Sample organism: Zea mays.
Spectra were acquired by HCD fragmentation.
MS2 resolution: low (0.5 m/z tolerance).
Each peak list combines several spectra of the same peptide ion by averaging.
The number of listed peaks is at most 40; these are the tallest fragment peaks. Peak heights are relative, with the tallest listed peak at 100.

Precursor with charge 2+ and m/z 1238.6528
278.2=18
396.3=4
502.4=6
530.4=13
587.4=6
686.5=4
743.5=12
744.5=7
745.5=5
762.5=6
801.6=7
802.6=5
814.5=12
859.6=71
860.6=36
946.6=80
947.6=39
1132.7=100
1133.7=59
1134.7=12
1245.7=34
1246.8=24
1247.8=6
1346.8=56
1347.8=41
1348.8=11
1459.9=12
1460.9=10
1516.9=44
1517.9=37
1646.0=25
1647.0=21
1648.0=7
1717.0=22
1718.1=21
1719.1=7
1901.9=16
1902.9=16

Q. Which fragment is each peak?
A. y6 = 762.5, y7 +P = 859.6, y8 +S = 946.6, y9 +W = 1132.7, y10 +I = 1245.7, y11 +T = 1346.8, y12 +L = 1459.9, y13 +G = 1516.9, y14 +E = 1646.0, y15 +A = 1717.0, y17 +GQ = 1901.9, b7-NH3 = 743.5, b8-NH3 = 814.5, y7 isotope = 860.6, y8 isotope = 947.6, y9 isotope = 1133.7, y10 isotope = 1246.8, y11 isotope = 1347.8, y12 isotope = 1460.9, y13 isotope = 1517.9, y14 isotope = 1647.0, y15 isotope = 1718.1, y17 isotope = 1902.9

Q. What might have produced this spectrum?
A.
1) ALYNLGQAEGLTIWSPNVNIFR, high, 99%

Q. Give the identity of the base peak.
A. m/z 1132.7 represents y9, namely the last 9 residues (WSPNVNIFR), charge 1+.